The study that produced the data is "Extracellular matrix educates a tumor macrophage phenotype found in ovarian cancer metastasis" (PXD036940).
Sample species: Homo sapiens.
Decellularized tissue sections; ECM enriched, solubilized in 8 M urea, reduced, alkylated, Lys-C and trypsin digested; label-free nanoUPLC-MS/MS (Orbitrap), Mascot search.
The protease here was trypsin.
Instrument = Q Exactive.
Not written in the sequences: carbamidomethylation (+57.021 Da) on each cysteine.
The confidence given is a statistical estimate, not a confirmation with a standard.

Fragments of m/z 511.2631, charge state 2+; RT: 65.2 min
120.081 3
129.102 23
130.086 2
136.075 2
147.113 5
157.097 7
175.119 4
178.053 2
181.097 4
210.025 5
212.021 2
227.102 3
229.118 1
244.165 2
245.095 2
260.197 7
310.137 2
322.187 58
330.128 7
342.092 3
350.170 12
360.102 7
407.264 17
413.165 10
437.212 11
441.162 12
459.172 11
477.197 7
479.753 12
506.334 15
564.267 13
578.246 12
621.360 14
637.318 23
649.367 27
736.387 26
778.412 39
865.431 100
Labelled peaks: 147.113 [y1 +K], 260.197 [y2 +I], 407.264 [y3 +F], 506.334 [y4 +V], 621.360 [y5 +D], 736.387 [y6 +D], 865.431 [y7 +E], 157.097 [b2 +GV], 130.086 [y1-NH3], 129.102 [a2], 229.118 [int VE], 330.128 [int DDV], 342.092 [int EDD-H2O], 360.102 [int EDD], 459.172 [int VEDD], 477.197 [int DDVF], 120.081 [imm. F]
Peptide candidates:
- GVEDDVFIK [very strong]
Calculated mass: 1020.5128 Da; Precursor error: -1.1 ppm; Backbone bonds with an ion: 7 of 8; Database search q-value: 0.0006; Protein: Maltase-glucoamylase (MGAM, O43451); Stretches of unproven order: G1-V2